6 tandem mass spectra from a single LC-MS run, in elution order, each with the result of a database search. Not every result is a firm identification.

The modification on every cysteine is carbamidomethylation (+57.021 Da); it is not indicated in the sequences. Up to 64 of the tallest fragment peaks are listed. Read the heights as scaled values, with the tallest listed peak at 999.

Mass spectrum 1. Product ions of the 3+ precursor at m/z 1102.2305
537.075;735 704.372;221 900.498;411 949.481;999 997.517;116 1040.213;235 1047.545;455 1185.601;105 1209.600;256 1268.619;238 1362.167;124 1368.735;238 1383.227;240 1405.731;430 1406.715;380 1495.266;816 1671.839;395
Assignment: GQKPVAWDQQAPVPAACQGKGDLPVLQQMGK with an M+2 precursor, probability 0.60
Fragment ions:
537.075;735(n/a) 704.372;221(y6) 900.498;411(y8) 949.481;999(y18²⁺) 997.517;116(n/a) 1040.213;235(n/a) 1047.545;455(y20²⁺) 1185.601;105(n/a) 1209.600;256(b11) 1268.619;238(y24²⁺) 1362.167;124(n/a) 1368.735;238(n/a) 1383.227;240(n/a) 1405.731;430(b13) 1406.715;380(n/a) 1495.266;816(y28²⁺) 1671.839;395(n/a)

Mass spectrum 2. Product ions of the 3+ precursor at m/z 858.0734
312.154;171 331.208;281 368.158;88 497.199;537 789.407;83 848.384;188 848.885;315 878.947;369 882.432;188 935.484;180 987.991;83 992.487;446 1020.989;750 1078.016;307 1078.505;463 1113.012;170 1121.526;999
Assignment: ESISNGGYADGSLDKFYTRFESK with an M+1 precursor, probability 0.90
PTMs: none; Calculated monoisotopic mass: 2570.1925 Da; Order not fixed by the main ion series: E1-I3, G7-Y8, A9-D10, G11-K23
Fragment ions:
312.154;171(b3-H2O) 331.208;281(n/a) 368.158;88(n/a) 497.199;537(n/a) 789.407;83(y13²⁺) 848.384;188(n/a) 848.885;315(n/a) 878.947;369(n/a) 882.432;188(y15²⁺) 935.484;180(n/a) 987.991;83(n/a) 992.487;446(y17²⁺) 1020.989;750(y18²⁺) 1078.016;307(y19²⁺) 1078.505;463(n/a) 1113.012;170(y20-NH3²⁺) 1121.526;999(y20²⁺)

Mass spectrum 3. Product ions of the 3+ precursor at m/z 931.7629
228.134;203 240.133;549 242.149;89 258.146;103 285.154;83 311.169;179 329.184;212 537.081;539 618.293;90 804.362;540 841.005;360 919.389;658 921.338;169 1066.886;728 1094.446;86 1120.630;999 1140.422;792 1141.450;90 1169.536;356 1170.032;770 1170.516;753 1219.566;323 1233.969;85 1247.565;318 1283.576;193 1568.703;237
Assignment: INGAVGN(+0.98)YNAHLSAYSQIDWEENAR, probability 0.45; else INGAVGNYN(+0.98)AHLSAYSQIDWEENAR, probability 0.40
Fragment ions (best match):
228.134;203(b2) 240.133;549(n/a) 242.149;89(n/a) 258.146;103(n/a) 285.154;83(b3) 311.169;179(internal-SQI-H2O) 329.184;212(internal-SQI) 537.081;539(n/a) 618.293;90(y5) 804.362;540(y6) 841.005;360(n/a) 919.389;658(y7) 921.338;169(n/a) 1066.886;728(n/a) 1094.446;86(n/a) 1120.630;999(n/a) 1140.422;792(n/a) 1141.450;90(n/a) 1169.536;356(n/a) 1170.032;770(y20²⁺) 1170.516;753(n/a) 1219.566;323(y21²⁺) 1233.969;85(n/a) 1247.565;318(y10) 1283.576;193(y23²⁺) 1568.703;237(y13)

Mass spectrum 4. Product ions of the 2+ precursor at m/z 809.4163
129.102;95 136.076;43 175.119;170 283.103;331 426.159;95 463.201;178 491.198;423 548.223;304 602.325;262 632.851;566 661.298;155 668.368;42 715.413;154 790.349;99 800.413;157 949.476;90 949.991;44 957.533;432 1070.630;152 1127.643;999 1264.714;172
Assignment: N(-17.03)NAAHGIEIIGEQLR, probability 0.35; else NN(-17.03)AAHGIEIIGEQLR, probability 0.35
Fragment ions (best match):
129.102;95(n/a) 136.076;43(n/a) 175.119;170(y1) 283.103;331(b3) 426.159;95(n/a) 463.201;178(a5) 491.198;423(b5) 548.223;304(b6) 602.325;262(y5) 632.851;566(y11²⁺) 661.298;155(b7) 668.368;42(y12²⁺) 715.413;154(y6) 790.349;99(b8) 800.413;157(precursor-H2O²⁺) 949.476;90(n/a) 949.991;44(n/a) 957.533;432(y8) 1070.630;152(y9) 1127.643;999(y10) 1264.714;172(y11)

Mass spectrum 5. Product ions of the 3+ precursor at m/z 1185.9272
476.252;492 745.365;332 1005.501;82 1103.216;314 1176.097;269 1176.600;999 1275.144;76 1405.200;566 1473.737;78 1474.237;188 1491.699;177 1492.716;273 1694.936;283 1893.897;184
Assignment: VFPTYHPYPNVALSCVLDYQAIKDSLSEQAK with an M+2 precursor, probability 0.60
Fragment ions:
476.252;492(internal-YQAI) 745.365;332(b6) 1005.501;82(b8) 1103.216;314(y29³⁺) 1176.097;269(n/a) 1176.600;999(n/a) 1275.144;76(b22²⁺) 1405.200;566(y25²⁺) 1473.737;78(y26²⁺) 1474.237;188(y26²⁺ M+1) 1491.699;177(n/a) 1492.716;273(n/a) 1694.936;283(n/a) 1893.897;184(n/a)

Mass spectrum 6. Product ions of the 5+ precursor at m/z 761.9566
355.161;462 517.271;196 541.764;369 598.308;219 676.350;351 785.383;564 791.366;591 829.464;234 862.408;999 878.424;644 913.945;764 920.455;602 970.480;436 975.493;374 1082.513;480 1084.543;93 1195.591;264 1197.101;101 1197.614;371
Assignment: EMIEEMASAYQEPEQVIAWYYKNDQQLNEVR with an M+1 precursor, probability 0.55
Fragment ions:
355.161;462(internal-QEP) 517.271;196(y4) 541.764;369(n/a) 598.308;219(n/a) 676.350;351(n/a) 785.383;564(y12²⁺) 791.366;591(n/a) 829.464;234(n/a) 862.408;999(n/a) 878.424;644(y13²⁺) 913.945;764(y14²⁺) 920.455;602(n/a) 970.480;436(y15²⁺) 975.493;374(n/a) 1082.513;480(n/a) 1084.543;93(n/a) 1195.591;264(n/a) 1197.101;101(y19²⁺) 1197.614;371(n/a)

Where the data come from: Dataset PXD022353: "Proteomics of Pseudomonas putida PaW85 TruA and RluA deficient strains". Origin (species): Pseudomonas putida KT2440. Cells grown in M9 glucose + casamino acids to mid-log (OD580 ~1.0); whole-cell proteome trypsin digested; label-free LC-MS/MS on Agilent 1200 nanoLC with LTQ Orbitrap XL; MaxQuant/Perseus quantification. Sample conditions: strain: PaW85 (KT2440 isogenic); material: whole cells; genotype: wild type; medium: M9 glucose + casamino acids; time: mid-log phase. Protease used: trypsin. Which instrument? LTQ Orbitrap XL.